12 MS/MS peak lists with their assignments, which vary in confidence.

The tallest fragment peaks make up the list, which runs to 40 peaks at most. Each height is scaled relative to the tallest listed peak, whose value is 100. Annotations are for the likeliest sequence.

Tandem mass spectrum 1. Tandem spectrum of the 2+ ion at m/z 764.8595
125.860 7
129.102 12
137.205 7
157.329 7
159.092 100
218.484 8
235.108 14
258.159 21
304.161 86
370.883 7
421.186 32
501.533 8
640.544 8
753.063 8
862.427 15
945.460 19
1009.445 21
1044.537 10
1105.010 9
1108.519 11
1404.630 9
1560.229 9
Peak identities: {"y2 +ER": 304.161, "y7": 862.427, "y8 +M[Oxidation]": 1009.445, "y9 +V": 1108.519, "b2 +YA": 235.108, "b3 +W": 421.186, "y8-CH4SO": 945.460, "W immonium": 159.092}
Top hit: YAWVM[Oxidation]DSIKDER
Assignment confidence: 0.90

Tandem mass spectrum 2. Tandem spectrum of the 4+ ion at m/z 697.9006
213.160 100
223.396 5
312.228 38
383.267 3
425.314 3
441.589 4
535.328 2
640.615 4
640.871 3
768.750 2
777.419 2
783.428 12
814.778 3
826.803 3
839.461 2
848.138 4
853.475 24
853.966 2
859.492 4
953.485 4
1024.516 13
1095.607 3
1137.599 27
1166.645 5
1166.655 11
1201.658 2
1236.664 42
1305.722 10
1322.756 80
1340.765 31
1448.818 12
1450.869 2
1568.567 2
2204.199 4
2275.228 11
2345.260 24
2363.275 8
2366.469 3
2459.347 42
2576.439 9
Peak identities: {"y11": 1340.765, "y23": 2576.439, "y23^3": 859.492, "b2 +VI": 213.160, "b3 +V": 312.228, "b4 +I": 425.314, "b14": 1448.818, "y11-H2O": 1322.756, "y19-H2O": 2204.199, "y20-H2O": 2275.228, "y22-H2O": 2459.347}
Top hit: VIVIAATNRPNAIDPALRRPGRFDR
Assignment confidence: 0.60
Other possibilities: anything else [0.40]

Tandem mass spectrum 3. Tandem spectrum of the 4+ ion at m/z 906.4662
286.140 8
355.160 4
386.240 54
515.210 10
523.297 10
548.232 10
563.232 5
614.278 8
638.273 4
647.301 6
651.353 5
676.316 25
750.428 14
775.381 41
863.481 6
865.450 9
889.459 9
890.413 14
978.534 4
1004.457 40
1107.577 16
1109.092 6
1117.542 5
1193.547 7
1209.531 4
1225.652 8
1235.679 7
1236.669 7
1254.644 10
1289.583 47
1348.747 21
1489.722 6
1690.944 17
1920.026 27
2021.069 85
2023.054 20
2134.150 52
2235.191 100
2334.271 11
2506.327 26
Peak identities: {"y4": 386.240, "y5 +H": 523.297, "y6 +Q": 651.353, "y7 +V": 750.428, "y8 +D": 865.450, "y9 +I": 978.534, "y10 +E": 1107.577, "y11 +K": 1235.679, "y12 +L": 1348.747, "y16": 1690.944, "y18 +ND": 1920.026, "y19 +T": 2021.069, "y20 +I": 2134.150, "y21 +T": 2235.191, "y22 +V": 2334.271, "y24 +GD": 2506.327, "b5": 563.232, "b6 +L": 676.316, "b7 +V": 775.381, "b8 +D": 890.413, "b9 +N": 1004.457, "b10 +L": 1117.542, "b12 +GD": 1289.583, "b14 +VT": 1489.722, "y21-H2O^2": 1109.092, "internal LGD": 286.140}
Top hit: GMDKMLVDNLGDVTITNDGATILKEIDVQHPAAK
Assignment confidence: 0.99

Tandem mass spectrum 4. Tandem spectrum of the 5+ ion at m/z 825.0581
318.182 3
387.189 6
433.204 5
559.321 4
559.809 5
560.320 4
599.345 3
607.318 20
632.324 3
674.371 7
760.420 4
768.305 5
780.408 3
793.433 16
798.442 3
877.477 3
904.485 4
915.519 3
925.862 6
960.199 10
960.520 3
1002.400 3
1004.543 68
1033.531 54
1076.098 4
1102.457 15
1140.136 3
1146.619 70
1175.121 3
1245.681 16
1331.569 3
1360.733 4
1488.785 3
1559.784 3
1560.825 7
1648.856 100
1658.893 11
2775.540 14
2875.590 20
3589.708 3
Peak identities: {"y5": 632.324, "y6 +K": 760.420, "y8 +PF": 1004.543, "y9^2 +I": 559.321, "y12 +GGE": 1360.733, "y13 +Q": 1488.785, "y14 +A": 1559.784, "y14^2": 780.408, "y15 +V": 1658.893, "y25": 2775.540, "y25^3": 925.862, "b5": 607.318, "b8 +PVT": 904.485, "b9 +E": 1033.531, "b10 +L": 1146.619, "b11 +V": 1245.681, "b27": 2875.590, "internal TGLD": 387.189}
Top hit: LQVEHPVTELVTGLDLVKLQIHVAQGGEIPFKQEDLK
Assignment confidence: 0.90

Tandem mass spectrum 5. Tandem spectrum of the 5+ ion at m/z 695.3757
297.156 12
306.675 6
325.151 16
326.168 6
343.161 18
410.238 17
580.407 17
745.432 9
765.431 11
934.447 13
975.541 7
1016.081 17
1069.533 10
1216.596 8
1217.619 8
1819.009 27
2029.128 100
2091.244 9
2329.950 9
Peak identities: {"y6": 765.431, "y13^2": 745.432, "y16 +DTI": 1819.009, "y18 +PI": 2029.128, "b4": 343.161, "b4-H2O": 325.151}
Top hit: EVGGITQHIGASFFPIDTIKEVTGPLYDRLAK
Assignment confidence: 0.60
Other possibilities: anything else [0.40]

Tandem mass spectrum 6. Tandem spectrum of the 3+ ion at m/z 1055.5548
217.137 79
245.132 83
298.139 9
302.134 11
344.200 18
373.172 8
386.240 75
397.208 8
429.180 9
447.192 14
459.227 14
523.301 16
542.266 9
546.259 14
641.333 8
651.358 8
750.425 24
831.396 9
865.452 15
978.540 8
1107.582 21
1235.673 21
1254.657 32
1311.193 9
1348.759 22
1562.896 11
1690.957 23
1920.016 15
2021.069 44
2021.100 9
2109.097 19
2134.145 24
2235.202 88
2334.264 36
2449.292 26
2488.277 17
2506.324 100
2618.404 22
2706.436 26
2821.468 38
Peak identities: {"y4": 386.240, "y5 +H": 523.301, "y6 +Q": 651.358, "y7 +V": 750.425, "y8 +D": 865.452, "y9 +I": 978.540, "y10 +E": 1107.582, "y11 +K": 1235.673, "y12 +L": 1348.759, "y14 +TI": 1562.896, "y16 +GA": 1690.957, "y18 +ND": 1920.016, "y19 +T": 2021.069, "y20 +I": 2134.145, "y21 +T": 2235.202, "y22 +V": 2334.264, "y23 +D": 2449.292, "y24 +G": 2506.324, "y26 +SL": 2706.436, "y27 +D": 2821.468, "b2 +ML": 245.132, "b3 +V": 344.200, "b4 +D": 459.227, "b5 +S": 546.259, "b8 +LGD": 831.396, "b6-H2O": 641.333, "a2": 217.137, "internal VDS": 302.134, "internal DSLG": 373.172}
Top hit: MLVDSLGDVTITNDGATILKEIDVQHPAAK
Assignment confidence: 0.99

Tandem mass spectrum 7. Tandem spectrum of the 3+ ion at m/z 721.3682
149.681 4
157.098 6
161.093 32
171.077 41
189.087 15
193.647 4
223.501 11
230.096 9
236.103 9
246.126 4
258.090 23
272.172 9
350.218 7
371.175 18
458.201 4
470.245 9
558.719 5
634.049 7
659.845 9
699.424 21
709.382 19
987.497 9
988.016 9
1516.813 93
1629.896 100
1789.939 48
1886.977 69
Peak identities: {"y2 +PR": 272.172, "y6": 699.424, "y6^2": 350.218, "y11^2": 659.845, "y12^2 +V": 709.382, "y13 +V": 1516.813, "y14 +I": 1629.896, "y15 +C[Carbamidomethyl]": 1789.939, "y16 +P": 1886.977, "y17^2 +S": 987.497, "b2 +TS": 189.087, "b2-H2O": 171.077, "a2": 161.093, "internal PC[Carbamidomethyl]-CO": 230.096, "internal PC[Carbamidomethyl]": 258.090, "internal PC[Carbamidomethyl]I": 371.175, "internal PC[Carbamidomethyl]IV": 470.245}
Top hit: TSSPC[Carbamidomethyl]IVVFDELDSLARPR
Assignment confidence: 0.99

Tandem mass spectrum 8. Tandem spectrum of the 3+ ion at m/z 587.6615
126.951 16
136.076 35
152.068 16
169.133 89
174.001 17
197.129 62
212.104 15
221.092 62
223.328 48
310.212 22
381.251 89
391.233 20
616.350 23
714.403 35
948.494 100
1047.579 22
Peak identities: {"y9": 948.494, "y10 +V": 1047.579, "y12^2 +LA": 616.350, "y14^2 +PV": 714.403, "b2 +YG": 221.092, "internal PV-CO": 169.133, "internal PV": 197.129, "internal IPV": 310.212, "internal PVLA": 381.251, "Y immonium": 136.076}
Top hit: YGIPVLAVTAVGKEMGR
Assignment confidence: 0.90

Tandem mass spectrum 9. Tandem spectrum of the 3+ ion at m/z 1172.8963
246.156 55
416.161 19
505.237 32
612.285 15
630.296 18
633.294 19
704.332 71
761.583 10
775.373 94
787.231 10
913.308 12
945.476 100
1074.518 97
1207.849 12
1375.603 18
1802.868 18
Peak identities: {"y2 +AR": 246.156, "y5 +SGD": 505.237, "y6 +Q": 633.294, "y7 +A": 704.332, "y8 +A": 775.373, "y10 +GL": 945.476, "y11 +E": 1074.518, "b7": 630.296, "b14": 1375.603, "b7-H2O": 612.285}
Top hit: SGAPVSMPGMMDTILNLGLNDQTVEGLAAQSGDAR
Assignment confidence: 0.90

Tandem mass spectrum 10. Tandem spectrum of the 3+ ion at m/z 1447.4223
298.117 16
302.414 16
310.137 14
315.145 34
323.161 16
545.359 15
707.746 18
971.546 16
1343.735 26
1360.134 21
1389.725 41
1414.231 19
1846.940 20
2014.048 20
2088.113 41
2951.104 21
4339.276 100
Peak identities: {"y12": 1389.725, "y19": 2088.113, "b2 +WQ": 315.145, "b2-NH3": 298.117}
Top hit: WQPTSAAVVKDGKDESEIVLVIETNGALTAEEILKEATER
Assignment confidence: 0.60
Other possibilities: anything else [0.40]

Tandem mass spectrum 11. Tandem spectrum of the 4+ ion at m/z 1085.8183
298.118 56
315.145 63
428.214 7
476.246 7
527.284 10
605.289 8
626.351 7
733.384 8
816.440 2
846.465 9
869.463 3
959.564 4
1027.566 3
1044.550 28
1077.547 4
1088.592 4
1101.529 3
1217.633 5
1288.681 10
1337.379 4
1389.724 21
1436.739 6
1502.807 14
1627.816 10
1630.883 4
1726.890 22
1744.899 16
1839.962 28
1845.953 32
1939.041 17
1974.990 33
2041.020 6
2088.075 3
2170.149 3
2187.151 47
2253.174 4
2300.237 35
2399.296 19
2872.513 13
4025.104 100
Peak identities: {"y4": 476.246, "y5 +E": 605.289, "y6 +K": 733.384, "y7 +L": 846.465, "y8 +I": 959.564, "y9 +E": 1088.592, "y10 +E": 1217.633, "y11 +A": 1288.681, "y12 +T": 1389.724, "y13 +L": 1502.807, "y15 +GA": 1630.883, "y16 +N": 1744.899, "y17 +T": 1845.953, "y18 +E": 1974.990, "y19 +I": 2088.075, "y19^2": 1044.550, "y20 +V": 2187.151, "y21 +L": 2300.237, "y22 +V": 2399.296, "b2 +WQ": 315.145, "b19": 2041.020, "b20^2 +L": 1077.547, "b21 +V": 2253.174, "y16-H2O": 1726.890, "y20-NH3": 2170.149, "y30-H2O^2": 1627.816, "b2-NH3": 298.118, "internal PTSAA": 428.214, "internal PTSAAV": 527.284}
Top hit: WQPTSAAVVKDGKDESEIVLVIETNGALTAEEILKEATER
Assignment confidence: 0.90

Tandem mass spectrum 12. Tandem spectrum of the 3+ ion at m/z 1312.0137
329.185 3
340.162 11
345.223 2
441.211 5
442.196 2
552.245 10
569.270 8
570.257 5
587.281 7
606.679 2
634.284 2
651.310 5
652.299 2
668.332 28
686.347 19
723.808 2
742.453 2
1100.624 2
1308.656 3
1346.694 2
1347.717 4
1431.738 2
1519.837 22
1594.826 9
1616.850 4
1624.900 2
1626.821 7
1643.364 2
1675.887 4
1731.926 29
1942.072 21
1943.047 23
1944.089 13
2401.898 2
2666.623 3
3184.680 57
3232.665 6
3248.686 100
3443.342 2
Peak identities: {"y3 +LGR": 345.223, "y7": 742.453, "y14": 1519.837, "y16 +PD": 1731.926, "y18 +PI": 1942.072, "y30": 3248.686, "b6": 587.281, "b7 +V": 686.347, "y15-H2O": 1616.850, "y30-CH4SO": 3184.680, "b4-H2O": 340.162, "b5-H2O": 441.211, "b5-NH3": 442.196, "b6-H2O": 569.270, "b6-NH3": 570.257, "b7-H2O": 668.332, "b14-CH4SO": 1347.717}
Top hit: NGSVTQVPILSM[Oxidation]PADDITHPIPDLTGYITEGQIVLGR
Assignment confidence: 0.60
Other possibilities: anything else [0.40]

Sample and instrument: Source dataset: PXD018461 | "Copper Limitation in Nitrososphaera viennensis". The sample is from Nitrososphaera viennensis EN76. The proteins were cleaved with trypsin. Recorded on Q Exactive Plus. Fragments with a clear isotope pattern were recalculated as singly charged ions.